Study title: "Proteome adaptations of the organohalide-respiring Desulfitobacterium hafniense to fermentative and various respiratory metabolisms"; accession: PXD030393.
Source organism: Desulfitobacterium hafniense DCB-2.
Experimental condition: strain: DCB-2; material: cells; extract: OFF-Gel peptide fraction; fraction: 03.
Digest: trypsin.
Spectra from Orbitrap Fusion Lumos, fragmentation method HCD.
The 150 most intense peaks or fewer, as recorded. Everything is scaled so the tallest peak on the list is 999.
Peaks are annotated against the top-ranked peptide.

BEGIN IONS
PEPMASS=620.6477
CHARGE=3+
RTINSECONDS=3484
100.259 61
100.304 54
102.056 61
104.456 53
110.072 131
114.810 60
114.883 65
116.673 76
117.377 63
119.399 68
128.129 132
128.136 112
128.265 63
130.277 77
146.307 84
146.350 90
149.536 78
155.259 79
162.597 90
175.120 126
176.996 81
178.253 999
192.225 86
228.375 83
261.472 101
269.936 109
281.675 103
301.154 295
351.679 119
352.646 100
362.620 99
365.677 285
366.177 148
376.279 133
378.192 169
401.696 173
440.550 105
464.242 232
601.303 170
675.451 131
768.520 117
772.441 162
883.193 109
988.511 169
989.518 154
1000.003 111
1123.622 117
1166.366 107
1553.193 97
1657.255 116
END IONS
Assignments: 175.120 (y1 +R), 772.441 (y7), 988.511 (y9 +SE), 464.242 (b2 +(tmt)-AM(diox)), 601.303 (b3 +H), 301.154 (b3(2+)), 365.677 (b4(2+) +E), 102.056 (E immonium), 110.072 (H immonium), 128.129 (tag reporter), 128.136 (tag reporter), 366.177 (b4(2+) iso1), 989.518 (y9 iso1)
First choice: (tmt)-AM(diox)HEAASEAQEVVAR
Match confidence: toss-up
Lower-ranked matches: nothing close
Neutral mass: 1858.921 Da